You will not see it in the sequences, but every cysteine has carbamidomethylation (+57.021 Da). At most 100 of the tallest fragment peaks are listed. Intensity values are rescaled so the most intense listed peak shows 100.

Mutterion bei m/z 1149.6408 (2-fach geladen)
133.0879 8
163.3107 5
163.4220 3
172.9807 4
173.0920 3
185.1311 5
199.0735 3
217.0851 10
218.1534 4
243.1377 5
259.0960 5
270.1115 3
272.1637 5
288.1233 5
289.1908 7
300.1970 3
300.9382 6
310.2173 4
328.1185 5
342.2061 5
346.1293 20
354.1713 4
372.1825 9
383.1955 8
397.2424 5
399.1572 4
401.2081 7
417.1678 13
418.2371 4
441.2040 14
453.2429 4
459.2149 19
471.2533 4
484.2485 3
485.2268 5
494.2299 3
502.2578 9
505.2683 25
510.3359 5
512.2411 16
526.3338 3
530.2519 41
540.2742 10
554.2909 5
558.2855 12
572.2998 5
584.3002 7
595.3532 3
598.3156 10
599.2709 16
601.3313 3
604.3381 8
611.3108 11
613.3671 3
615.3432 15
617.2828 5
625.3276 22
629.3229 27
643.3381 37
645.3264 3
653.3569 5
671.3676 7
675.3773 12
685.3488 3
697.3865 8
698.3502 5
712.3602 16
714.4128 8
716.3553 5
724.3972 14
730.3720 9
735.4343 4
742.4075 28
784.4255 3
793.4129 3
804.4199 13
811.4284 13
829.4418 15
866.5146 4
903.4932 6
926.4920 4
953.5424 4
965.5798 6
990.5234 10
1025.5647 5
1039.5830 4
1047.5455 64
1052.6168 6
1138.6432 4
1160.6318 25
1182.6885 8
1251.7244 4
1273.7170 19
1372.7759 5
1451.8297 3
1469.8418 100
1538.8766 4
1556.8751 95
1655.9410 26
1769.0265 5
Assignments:
* 218.1534 = y2
* 289.1908 = y3
* 418.2371 = y4
* 505.2683 = y5
* 604.3381 = y6
* 675.3773 = y7
* 804.4199 = y8
* 903.4932 = y9
* 990.5234 = y10
* 1047.5455 = y11
* 1160.6318 = y12
* 1273.7170 = y13
* 1372.7759 = y14
* 1469.8418 = y15
* 1556.8751 = y16
* 1655.9410 = y17
* 1769.0265 = y18
* 185.1311 = b2
* 272.1637 = b3
* 401.2081 = b4
* 530.2519 = b5
* 643.3381 = b6
* 742.4075 = b7
* 829.4418 = b8
* 926.4920 = b9
* 1025.5647 = b10
* 1138.6432 = b11
* 572.2998 = y12-NH3++
* 1451.8297 = y15-H2O
* 383.1955 = b4-H2O
* 512.2411 = b5-H2O
* 625.3276 = b6-H2O
* 724.3972 = b7-H2O
* 811.4284 = b8-H2O
* 502.2578 = a5
* 615.3432 = a6
* 714.4128 = a7
* 199.0735 = internal-SE-H2O
* 217.0851 = internal-SE
* 243.1377 = internal-EL
* 259.0960 = internal-EE
* 270.1115 = internal-ASE-H2O
* 288.1233 = internal-ASE
* 300.1970 = internal-LVS
* 310.2173 = internal-PVL
* 328.1185 = internal-SEE-H2O
* 342.2061 = internal-ELV
* 346.1293 = internal-SEE
* 354.1713 = internal-EEL-H2O
* 372.1825 = internal-EEL
* 417.1678 = internal-ASEE
* 459.2149 = internal-SEEL
* 471.2533 = internal-EELV
ID: LASEELVSPVLIGSVEAVSEAAK (99%)
Modifications: none | Precursor error: +13.2 ppm | Share of listed intensity explained: 73% | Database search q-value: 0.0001 | Residues the ladder does not order: L1-A2, A22-K23

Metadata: Recorded for this sample: material: bacterial cells; medium: meat simulation medium; time: exponential growth phase. Cleaved with trypsin. Run on Q Exactive HF-X, fragmented with HCD.